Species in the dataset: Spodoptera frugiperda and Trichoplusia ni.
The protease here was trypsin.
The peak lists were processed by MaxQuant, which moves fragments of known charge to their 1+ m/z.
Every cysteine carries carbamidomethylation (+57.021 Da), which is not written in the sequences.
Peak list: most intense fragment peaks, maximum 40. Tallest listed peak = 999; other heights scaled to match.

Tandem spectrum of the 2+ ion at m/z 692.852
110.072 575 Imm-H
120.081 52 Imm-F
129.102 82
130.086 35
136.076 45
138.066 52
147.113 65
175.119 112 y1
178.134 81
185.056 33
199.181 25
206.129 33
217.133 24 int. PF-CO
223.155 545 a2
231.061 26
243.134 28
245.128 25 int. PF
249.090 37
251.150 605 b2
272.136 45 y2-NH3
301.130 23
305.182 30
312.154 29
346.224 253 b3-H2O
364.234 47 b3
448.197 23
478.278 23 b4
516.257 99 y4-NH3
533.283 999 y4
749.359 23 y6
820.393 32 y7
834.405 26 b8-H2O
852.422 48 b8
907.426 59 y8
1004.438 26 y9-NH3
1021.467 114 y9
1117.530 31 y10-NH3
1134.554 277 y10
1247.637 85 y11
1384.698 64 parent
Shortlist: {"HLLNSATDPFNR": 0.99}
PTMs: none
Formula: C60H93N19O19
Monoisotopic mass: 1383.6895 Da
Bond coverage: 8 of 11
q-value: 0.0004
Stretches of unproven order: T7-D8, P9-N11